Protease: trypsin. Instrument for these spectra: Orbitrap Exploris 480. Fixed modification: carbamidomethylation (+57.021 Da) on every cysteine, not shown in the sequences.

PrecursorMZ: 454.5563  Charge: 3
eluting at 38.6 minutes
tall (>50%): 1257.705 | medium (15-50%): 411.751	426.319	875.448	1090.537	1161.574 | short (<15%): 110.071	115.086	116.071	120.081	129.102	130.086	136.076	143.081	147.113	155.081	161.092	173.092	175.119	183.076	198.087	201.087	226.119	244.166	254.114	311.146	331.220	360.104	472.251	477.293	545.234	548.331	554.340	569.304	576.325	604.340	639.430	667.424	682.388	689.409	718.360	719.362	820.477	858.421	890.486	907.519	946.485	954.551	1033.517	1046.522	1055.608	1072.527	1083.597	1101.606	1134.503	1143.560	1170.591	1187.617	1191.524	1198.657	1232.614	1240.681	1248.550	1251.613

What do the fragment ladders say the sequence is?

For precursor m/z 454.5563 and charge 3+: neutral mass 1360.647 Da.

Stepping through the y ions from the C-terminus, beginning from water plus a proton (19.018):
y1 175.119: +156.101 = R
y2 331.220: +156.101 = R
y(n) 875.448: +544.228 = a gap, left open
y(n) 946.485: +71.037 = A
y(n) 1033.517: +87.032 = S
y(n) 1090.537: +57.020 = G
y(n) 1161.574: +71.037 = A
y(n) 1232.614: +71.040 = A
MH+ exceeds the last y ion by 129.04, corresponding to E

From these steps alone: EAAGSA[544.228]RR.

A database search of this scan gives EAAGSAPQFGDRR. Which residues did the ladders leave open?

Gap 544.228 -> PQFGD (544.228)
The whole peptide comes to 1360.648 Da, against 1360.647 measured.

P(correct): 0.99
Fragment matches:
| m/z | ion |
|---|---|
| 175.119 | y1 |
| 331.220 | y2 |
| 875.448 | y7 |
| 946.485 | y8 |
| 1033.517 | y9 |
| 1090.537 | y10 |
| 1161.574 | y11 |
| 1232.614 | y12 |
| 201.087 | b2 |
| 858.421 | y7-NH3 |
| 1072.527 | y10-H2O |
| 1143.560 | y11-H2O |
| 183.076 | b2-H2O |
| 254.114 | b3-H2O |
| 173.092 | a2 |
| 545.234 | internal PQFGD |
| 120.081 | immonium F |